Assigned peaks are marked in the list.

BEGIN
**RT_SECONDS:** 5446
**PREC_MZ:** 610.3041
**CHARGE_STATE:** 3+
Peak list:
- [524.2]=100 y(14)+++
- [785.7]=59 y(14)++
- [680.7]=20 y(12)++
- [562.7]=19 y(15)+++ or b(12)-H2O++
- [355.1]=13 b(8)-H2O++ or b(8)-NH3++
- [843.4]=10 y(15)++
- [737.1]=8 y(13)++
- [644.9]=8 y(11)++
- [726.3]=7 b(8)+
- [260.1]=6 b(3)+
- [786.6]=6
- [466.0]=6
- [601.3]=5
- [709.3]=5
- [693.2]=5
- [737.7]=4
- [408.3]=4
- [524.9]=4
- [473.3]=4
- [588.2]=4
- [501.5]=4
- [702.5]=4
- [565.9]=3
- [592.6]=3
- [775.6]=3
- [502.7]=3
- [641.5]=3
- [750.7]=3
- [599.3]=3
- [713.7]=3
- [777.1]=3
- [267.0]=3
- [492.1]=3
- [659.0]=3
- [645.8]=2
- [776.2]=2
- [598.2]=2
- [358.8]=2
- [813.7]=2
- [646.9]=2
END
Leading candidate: SGDPIANAVADMLRENR
Confidence: 0.99
Could also be: n/a
Calculated mass: 1827.8897 Da
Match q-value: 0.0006
Source protein: Tropomodulin-4 (Tmod4, Q9JLH8)
Position in protein: 236-252
Species: Mus musculus
Measured neutral mass: 1827.890 Da
Order taken from the database: S1-G2, N7-A8, V9-R17

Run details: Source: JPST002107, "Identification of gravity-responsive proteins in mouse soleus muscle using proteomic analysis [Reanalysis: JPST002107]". The sample under study is from Mus musculus. Sample details: strain: C57BL/6J; material: soleus muscle; treatment: hypergravity. The protease used was trypsin. Acquisition was done on LTQ Orbitrap Elite. Fragment m/z values are accurate only to about 0.5.